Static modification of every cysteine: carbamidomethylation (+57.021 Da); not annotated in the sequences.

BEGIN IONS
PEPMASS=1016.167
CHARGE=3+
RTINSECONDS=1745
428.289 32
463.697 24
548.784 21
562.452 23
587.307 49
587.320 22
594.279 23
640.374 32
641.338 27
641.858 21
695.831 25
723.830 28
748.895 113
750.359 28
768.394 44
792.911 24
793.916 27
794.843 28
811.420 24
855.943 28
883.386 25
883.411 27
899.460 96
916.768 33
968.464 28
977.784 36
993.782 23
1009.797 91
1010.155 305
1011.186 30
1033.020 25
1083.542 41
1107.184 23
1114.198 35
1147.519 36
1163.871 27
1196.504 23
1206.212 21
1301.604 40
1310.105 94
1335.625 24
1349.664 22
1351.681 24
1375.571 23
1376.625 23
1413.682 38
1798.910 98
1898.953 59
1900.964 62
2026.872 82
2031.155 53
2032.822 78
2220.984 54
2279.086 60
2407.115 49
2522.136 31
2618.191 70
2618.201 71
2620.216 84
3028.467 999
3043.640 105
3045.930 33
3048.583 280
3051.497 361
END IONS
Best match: VTVKPN[+0.9840]GKPVMENTSGASTYTDYTGVNSK, probability 0.85
Modifications: deamidation on N6
Monoisotopic mass: 3045.4601 Da
Explained intensity: 24%
Precursor neutral mass: 3045.479 Da
Interpreted peaks: 1010.155 is prec-H2O+++, 748.895 is b14++, 1798.910 is b18, 1310.105 is y25++, 2279.086 is b22, 2407.115 is y23, 768.394 is y7, 1301.604 is y25-NH3++, 1147.519 is y10, 428.289 is b4, 640.374 is b6, 2522.136 is y24, 723.830 is y14-NH3++, 641.338 is b12++, 883.411 is y8, 883.386 is y17++, 1335.625 is y12, 587.320 is y6-H2O

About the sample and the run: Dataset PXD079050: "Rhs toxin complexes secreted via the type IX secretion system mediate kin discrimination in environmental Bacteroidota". The sample was obtained from Chryseobacterium nematophagum. Experimental condition: material: culture supernatant (secreted proteins); genotype: wild type; time: overnight culture; extract: TCA precipitation. Proteins were subjected to digestion with trypsin. MS used: timsTOF HT.